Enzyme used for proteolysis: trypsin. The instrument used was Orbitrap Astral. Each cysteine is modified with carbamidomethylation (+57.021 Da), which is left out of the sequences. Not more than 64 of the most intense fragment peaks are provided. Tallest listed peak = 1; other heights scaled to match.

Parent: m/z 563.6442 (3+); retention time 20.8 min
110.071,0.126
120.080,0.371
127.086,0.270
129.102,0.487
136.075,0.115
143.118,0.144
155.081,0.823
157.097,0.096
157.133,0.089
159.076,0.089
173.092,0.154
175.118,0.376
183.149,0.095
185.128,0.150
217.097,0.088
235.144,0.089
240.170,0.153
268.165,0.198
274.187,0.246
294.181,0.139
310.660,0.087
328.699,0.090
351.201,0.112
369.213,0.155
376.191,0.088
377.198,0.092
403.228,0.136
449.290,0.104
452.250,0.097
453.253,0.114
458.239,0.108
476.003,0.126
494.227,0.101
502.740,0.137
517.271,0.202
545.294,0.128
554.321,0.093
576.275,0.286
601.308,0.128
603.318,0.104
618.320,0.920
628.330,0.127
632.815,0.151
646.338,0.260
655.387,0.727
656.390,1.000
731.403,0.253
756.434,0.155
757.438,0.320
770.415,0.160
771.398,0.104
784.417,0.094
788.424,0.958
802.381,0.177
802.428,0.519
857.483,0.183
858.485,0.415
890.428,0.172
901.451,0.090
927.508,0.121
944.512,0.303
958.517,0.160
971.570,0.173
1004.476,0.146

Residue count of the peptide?
Number of residues: 16.

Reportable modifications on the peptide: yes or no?
None.

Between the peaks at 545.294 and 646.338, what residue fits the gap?
The gap is 101.044, which matches threonine (T), residue mass 101.048.

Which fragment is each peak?
- y1, 175.12
- y2, 274.19
- y3, 403.23
- y4, 517.27
- y5, 618.32
- y6, 731.40
- y7, 788.42
- y9, 944.51
- b5, 545.29
- b6, 646.34
- b8, 802.43
- b10, 958.52
- y7-H2O, 770.42
- y7-NH3, 771.40
- b6-H2O, 628.33
- b8-H2O, 784.42

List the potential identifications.
KITSDTVGVGLTNEVR
Estimated probability: 99%
Likely co-fragmented peptide: GPLTTPVGGGIR, 2+, precursor 562.82. Ions: b2 155.08, b3 268.17, b4 369.21, y7 655.39, y8 756.43, y9 857.48